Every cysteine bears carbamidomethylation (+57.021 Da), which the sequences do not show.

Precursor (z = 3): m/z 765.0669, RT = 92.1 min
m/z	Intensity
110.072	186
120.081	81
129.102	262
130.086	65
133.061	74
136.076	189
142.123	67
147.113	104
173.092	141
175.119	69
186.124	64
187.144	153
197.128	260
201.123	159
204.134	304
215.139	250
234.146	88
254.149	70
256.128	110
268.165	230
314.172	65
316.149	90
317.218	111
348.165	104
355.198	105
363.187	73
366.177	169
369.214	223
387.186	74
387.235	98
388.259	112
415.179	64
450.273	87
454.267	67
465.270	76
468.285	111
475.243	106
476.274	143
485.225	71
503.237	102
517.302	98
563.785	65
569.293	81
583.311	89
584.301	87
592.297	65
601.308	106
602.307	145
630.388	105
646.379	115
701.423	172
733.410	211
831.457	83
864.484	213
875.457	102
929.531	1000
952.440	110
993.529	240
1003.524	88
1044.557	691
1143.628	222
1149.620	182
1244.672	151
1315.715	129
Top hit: EVHHVGKDELGVEYALEAIGK
Match probability: 0.99
Lower-ranked matches: none in contention
Mods: none
Monoisotopic mass: 2292.1750 Da
Explained intensity: 40%
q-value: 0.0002
Protein: Apolipophorin (GEV33_014302, A0A8J6LD42)
Residues: 997-1017
Neutral mass: 2292.179 Da
Peak labels: 204.134 (y2); 129.102 (y1-H2O); 993.529 (y9); 864.484 (y8); 136.076 (imm. Y); 110.072 (imm. H); 1149.620 (y11); 701.423 (y7); 366.177 (b3); 201.123 (a2); 1244.672 (y12-H2O); 602.307 (b5); 388.259 (y4); 317.218 (y3); 475.243 (a4); 601.308 (b11²⁺); 630.388 (y6); 348.165 (b3-H2O); 147.113 (y1); 503.237 (b4); 517.302 (y5); 584.301 (b5-H2O); 485.225 (b4-H2O); 130.086 (y1-NH3); 314.172 (int. ALE); 592.297 (b11-H2O²⁺); 563.785 (b10-H2O²⁺); 186.124 (y2-H2O)
Looks chimeric with: LTATVDPVSGIIESK [z=2] - 215.139 (b2); 234.146 (y2); 363.187 (y3); 476.274 (y4); 646.379 (y6); 733.410 (y7); 929.531 (y9); 1044.557 (y10); 1143.628 (y11); 1315.715 (y13)

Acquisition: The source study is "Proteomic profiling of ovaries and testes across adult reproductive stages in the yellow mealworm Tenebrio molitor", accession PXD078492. Sample species: Tenebrio molitor. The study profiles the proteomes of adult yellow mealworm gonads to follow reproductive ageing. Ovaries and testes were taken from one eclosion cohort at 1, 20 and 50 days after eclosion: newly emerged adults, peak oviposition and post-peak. Sample details: material: ovary; time: 1 days post-eclosion. For digestion, trypsin was used. Instrument used: Q Exactive HF. Fragmentation used: HCD.